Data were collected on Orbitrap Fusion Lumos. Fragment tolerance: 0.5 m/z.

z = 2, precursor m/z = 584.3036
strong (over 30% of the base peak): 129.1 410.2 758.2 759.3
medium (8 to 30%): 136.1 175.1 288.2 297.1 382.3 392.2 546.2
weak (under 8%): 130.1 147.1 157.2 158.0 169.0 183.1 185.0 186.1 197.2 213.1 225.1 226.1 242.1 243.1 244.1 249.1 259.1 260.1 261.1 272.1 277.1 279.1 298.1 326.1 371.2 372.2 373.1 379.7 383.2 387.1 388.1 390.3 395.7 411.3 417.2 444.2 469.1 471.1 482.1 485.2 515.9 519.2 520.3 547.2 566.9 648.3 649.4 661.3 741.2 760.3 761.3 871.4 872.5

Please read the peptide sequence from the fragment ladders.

With a charge of 2+, the precursor at m/z 584.3036 amounts to 1166.593 Da as a neutral molecule.

y series, C-terminal end first, starting from the mass of water plus a proton (19.018):
y1 175.1: +156.1 = R
y2 288.2: +113.1 = L/I
y3 417.2: +129.0 = E
y4 546.2: +129.0 = E
y5 661.3: +115.1 = D
y6 758.2: +96.9 = P
y7 871.4: +113.2 = L/I
Taking the last y ion from MH+ leaves 296.2 = a gap, not read here

Series: b; read from: N-terminus; start: a proton (1.007):
b2 169.0: +168.0 = a mass that would fit A + P
b3 297.1: +128.1 = K/Q
b4 410.2: +113.1 = L/I

Partial sequence: [gap 168.0](K/Q)LPDEELR. L = Leu or Ile.

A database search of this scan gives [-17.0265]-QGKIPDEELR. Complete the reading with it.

[-17.0265]-QG weighs 168.053, for the gap of 168.0.
Whole peptide: calculated 1166.593 Da, measured 1166.593.

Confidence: very high
Explained peaks: 169.0: b2 | 175.1: y1 | 279.1: b3-H2O | 288.2: y2 | 297.1: b3 | 382.3: a4 | 392.2: b4-H2O | 410.2: b4 | 411.3: b4 M+1 | 417.2: y3 | 546.2: y4 | 547.2: y4 M+1 | 661.3: y5 | 758.2: y6 | 759.3: y6 M+1 | 871.4: y7 | 872.5: y7 M+1